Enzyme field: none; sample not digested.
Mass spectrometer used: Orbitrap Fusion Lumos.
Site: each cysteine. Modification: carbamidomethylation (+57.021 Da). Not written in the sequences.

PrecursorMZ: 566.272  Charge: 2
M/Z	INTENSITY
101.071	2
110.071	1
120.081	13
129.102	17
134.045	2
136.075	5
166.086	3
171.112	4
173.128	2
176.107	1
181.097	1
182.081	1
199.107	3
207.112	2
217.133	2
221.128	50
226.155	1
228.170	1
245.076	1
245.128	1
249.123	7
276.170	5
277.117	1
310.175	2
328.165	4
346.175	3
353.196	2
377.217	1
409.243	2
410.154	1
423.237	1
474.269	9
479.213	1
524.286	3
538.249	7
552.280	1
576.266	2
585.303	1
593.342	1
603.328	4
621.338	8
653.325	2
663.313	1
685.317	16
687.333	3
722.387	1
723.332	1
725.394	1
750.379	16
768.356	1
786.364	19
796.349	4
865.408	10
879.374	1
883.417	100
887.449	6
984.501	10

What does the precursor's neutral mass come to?
1130.529 Da, which is the difference m/z − 1.00728 multiplied by 2.

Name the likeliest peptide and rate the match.
TFPTFKFED
Est. probability: 0.99
Lower-ranked matches: none

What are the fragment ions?
ion	m/z
y7	883.417
a2	221.128
y6	786.364
internal PTFKFE	750.379
y5	685.317
imm. F	120.081
y7-H2O	865.408
internal PTFK	474.269
internal PTFKF	621.338
y4	538.249
b2	249.123
internal FK	276.170
internal PT-CO	171.112
b3-H2O	328.165
internal PT	199.107
internal TFKF	524.286
b3	346.175
internal FP-CO	217.133
y1	134.045
internal FP	245.128
internal PT-H2O	181.097
y2-H2O	245.076
internal FKFE	552.280
y3	410.154
y6-H2O	768.356
b6	722.387
internal TFK	377.217
internal FE	277.117
internal FKF	423.237

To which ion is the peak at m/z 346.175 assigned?
At m/z 346.175 the ion is b3, which denotes the first 3 residues (TFP), charge 1+.